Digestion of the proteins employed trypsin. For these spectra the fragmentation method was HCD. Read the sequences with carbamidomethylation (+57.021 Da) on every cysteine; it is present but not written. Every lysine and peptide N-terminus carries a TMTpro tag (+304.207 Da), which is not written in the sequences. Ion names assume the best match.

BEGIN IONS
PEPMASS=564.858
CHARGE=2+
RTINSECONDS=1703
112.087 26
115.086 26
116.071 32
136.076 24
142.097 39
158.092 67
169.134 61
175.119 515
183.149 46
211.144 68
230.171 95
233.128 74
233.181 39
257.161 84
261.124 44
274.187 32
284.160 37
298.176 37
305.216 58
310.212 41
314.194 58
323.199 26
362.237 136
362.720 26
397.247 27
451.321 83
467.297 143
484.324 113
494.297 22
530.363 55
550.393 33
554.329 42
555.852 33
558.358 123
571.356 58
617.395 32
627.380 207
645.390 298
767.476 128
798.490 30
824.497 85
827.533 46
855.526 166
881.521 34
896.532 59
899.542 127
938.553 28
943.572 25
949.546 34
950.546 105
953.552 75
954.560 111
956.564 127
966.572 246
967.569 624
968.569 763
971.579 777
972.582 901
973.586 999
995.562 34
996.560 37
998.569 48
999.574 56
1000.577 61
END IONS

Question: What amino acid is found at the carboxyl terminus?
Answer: Arginine (R)

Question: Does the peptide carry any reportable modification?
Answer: No, none.

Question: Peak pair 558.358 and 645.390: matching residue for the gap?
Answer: The spacing of 87.032 matches serine (S), whose residue mass is 87.032.

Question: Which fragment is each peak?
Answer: 175.119 y1 +R; 274.187 y2 +V; 484.324 y4 +PL; 571.356 y5 +S; 767.476 y7 +PV; 362.237 b1 +G; 558.358 b3 +PV; 645.390 b4 +S; 855.526 b6 +PL; 158.092 y1-NH3; 257.161 y2-NH3; 467.297 y4-NH3; 554.329 y5-NH3; 627.380 b4-H2O; 530.363 a3; 617.395 a4; 827.533 a6; 555.852 parent-H2O²⁺; 284.160 PVS internal; 298.176 SPL internal; 310.212 PLV internal; 397.247 VSPL internal; 494.297 PVSPL internal; 112.087 R-NH3 immonium; 305.216 cleaved tag

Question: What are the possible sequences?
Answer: GPVSPLVR (prob. 99%)